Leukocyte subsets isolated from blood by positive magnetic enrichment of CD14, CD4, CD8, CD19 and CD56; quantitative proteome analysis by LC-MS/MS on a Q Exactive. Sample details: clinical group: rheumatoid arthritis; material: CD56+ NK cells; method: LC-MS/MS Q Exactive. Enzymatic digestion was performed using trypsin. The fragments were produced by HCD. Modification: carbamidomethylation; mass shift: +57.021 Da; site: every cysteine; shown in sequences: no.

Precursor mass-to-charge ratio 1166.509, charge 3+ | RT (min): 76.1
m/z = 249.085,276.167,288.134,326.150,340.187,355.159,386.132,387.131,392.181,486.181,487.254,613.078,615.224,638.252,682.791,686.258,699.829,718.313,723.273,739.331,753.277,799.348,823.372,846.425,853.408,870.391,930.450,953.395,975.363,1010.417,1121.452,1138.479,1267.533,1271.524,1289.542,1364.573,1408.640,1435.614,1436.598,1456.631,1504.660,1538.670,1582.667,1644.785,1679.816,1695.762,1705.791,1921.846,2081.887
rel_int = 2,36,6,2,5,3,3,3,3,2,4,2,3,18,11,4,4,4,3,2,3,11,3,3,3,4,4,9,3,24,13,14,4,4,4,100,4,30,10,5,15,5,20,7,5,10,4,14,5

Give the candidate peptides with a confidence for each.
WTDSPPMCEAIKCPELFAPEQGSLDCSDTR - confident, 99%

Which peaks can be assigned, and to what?
276.167  y2+
288.134  b2+
326.150  int PPM
340.187  int PEL
355.159  int PEQ
387.131  int CPE
486.181  int PPMC
487.254  int PELF
615.224  int PPMCE
638.252  y5+
682.791  y12++
686.258  int PPMCEA
718.313  y13++
753.277  y6+
953.395  y8+
975.363  b8+
1010.417  y9+
1121.452  y10-NH3+
1138.479  y10+
1267.533  y11+
1364.573  y12+
1435.614  y13+
1504.660  y26++
1582.667  y14+
1695.762  y15+
1921.846  y17+
2081.887  y18+

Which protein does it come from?
P-selectin (SELP, P16109), residues 560 to 589.